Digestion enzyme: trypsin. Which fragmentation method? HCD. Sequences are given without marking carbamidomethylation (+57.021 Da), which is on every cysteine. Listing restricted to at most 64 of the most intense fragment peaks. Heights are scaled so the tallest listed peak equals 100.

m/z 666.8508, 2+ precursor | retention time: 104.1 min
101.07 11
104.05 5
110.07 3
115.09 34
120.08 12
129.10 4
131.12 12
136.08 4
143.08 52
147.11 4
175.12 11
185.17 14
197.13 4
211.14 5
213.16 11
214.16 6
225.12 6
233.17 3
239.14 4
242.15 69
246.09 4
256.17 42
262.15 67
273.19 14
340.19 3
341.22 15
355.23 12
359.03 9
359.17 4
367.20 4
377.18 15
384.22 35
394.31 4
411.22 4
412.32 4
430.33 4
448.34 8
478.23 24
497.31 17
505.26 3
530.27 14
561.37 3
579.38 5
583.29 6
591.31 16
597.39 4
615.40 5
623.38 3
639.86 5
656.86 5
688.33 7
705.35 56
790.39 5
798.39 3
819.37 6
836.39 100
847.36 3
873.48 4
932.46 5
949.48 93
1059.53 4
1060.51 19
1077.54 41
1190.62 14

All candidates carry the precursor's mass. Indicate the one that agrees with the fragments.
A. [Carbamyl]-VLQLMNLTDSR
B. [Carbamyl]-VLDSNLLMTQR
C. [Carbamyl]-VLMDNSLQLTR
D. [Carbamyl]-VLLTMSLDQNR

Option A. Looking at matched b and y ions, we get 14 for A, 5 for B, 5 for C and 5 for D.

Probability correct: 0.99
Explained peaks: imm Q 101.07 | imm M 104.05 | a1 115.09 | b1 143.08 | y1 175.12 | int. LQ-CO 214.16 | int. LQ 242.15 | int. MN 246.09 | b2 256.17 | y2 262.15 | int. LQL 355.23 | int. LMN 359.17 | b3-NH3 367.20 | y3 377.18 | b3 384.22 | y4 478.23 | b4 497.31 | y9-H2O++ 530.27 | y5 591.31 | y6-NH3 688.33 | y6 705.35 | y7-NH3 819.37 | y7 836.39 | y8-NH3 932.46 | y8 949.48 | y9-H2O 1059.53 | y9-NH3 1060.51 | y9 1077.54 | y10 1190.62